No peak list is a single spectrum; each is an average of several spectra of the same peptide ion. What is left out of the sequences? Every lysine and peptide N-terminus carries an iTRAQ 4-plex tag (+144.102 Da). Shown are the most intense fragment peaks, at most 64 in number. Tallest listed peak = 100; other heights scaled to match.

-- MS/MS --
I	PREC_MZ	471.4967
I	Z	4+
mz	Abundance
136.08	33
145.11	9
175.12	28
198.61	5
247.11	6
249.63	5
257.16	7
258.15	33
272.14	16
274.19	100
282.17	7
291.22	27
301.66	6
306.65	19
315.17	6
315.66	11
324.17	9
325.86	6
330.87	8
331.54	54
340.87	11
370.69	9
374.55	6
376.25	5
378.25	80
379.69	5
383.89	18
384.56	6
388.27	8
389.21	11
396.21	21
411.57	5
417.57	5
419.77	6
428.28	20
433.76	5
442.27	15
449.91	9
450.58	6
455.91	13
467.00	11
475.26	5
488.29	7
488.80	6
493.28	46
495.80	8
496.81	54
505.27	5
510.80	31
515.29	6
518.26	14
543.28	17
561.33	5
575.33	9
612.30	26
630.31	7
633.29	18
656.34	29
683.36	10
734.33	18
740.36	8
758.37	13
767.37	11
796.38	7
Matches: {"RKYFHETDEDVR": 0.99}
PTMs: only the fixed ones | Elemental formula: C77[13C]6H127N23[15N]2O25 | Share of listed intensity explained: 35% | Bond coverage: 8 of 11 | Organism: Plasmodium falciparum | Residues whose order the peaks leave open: R1-F4
Matched peaks: imm(Y) = 136.08, tag ion = 145.11, y1 = 175.12, y2-NH3 = 257.16, y2 = 274.19, b5^3+ = 340.87, b6^3+ = 383.89, y3 = 389.21, b7^3+ = 417.57, b4-NH3^2+ = 433.76, b4^2+ = 442.27, b8^3+ = 455.91, precursor-H2O^4+ = 467.00, b5^2+ = 510.80, y4 = 518.26, b6^2+ = 575.33, y5 = 633.29, b8^2+ = 683.36, y6 = 734.33

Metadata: The sample analysed here came from Plasmodium falciparum. The fragmentation method was HCD.